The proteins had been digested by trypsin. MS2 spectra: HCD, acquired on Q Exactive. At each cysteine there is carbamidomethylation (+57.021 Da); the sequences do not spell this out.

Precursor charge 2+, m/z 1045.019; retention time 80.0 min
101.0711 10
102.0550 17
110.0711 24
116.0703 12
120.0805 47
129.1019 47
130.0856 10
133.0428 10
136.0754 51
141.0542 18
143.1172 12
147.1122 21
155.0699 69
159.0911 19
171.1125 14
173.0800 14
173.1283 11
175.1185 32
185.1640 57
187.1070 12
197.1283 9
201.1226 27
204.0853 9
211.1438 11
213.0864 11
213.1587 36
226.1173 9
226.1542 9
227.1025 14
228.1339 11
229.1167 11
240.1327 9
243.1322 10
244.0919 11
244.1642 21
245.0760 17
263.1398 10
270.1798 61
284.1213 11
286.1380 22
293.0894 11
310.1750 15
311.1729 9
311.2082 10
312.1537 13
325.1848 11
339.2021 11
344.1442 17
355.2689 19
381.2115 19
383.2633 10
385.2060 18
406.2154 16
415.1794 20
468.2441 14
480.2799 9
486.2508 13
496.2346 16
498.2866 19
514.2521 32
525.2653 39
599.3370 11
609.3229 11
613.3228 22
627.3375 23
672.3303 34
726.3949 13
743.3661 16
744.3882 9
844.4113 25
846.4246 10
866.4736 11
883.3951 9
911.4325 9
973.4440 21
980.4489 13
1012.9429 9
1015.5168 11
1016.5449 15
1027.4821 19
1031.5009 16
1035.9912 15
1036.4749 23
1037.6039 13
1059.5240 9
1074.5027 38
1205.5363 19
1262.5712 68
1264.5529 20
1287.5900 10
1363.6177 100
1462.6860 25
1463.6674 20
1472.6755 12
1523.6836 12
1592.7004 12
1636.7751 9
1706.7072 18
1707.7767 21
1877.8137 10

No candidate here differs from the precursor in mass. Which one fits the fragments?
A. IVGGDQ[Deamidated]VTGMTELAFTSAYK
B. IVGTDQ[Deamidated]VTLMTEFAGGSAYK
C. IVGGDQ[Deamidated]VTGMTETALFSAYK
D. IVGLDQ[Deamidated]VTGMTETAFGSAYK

Chosen: D (IVGLDQ[Deamidated]VTGMTETAFGSAYK). Series b and y, matched ions: 6 for A, 9 for B, 6 for C and 21 for D.

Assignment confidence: very likely
Other contenders: IVGLDQVTGMTETAFGSAYK selected as M+1, long shot
Assigned peaks, taking the likeliest candidate:
imm. E: 102.0550
imm. F: 120.0805
y1-H2O: 129.1019
y1-NH3: 130.0856
imm. Y: 136.0754
internal GL-CO: 143.1172
y1: 147.1122
internal GL: 171.1125
internal VT-CO: 173.1283
a2: 185.1640
internal VT: 201.1226
b2: 213.1587
internal LD: 229.1167
internal DQ[Deamidated]: 245.0760
b3: 270.1798
internal GLD: 286.1380
y2: 310.1750
internal DQ[Deamidated]V: 344.1442
a4: 355.2689
y3: 381.2115
b4: 383.2633
internal VGLD: 385.2060
internal GLDQ[Deamidated]: 415.1794
y4: 468.2441
b5-H2O: 480.2799
b5: 498.2866
y5: 525.2653
a6: 599.3370
b6-H2O: 609.3229
b6: 627.3375
y6: 672.3303
b7: 726.3949
y7: 743.3661
y8: 844.4113
b9-H2O: 866.4736
y9: 973.4440
b10: 1015.5168
precursor-H2O(2+): 1035.9912
y10: 1074.5027
y11: 1205.5363
y12: 1262.5712
y13: 1363.6177
y14: 1462.6860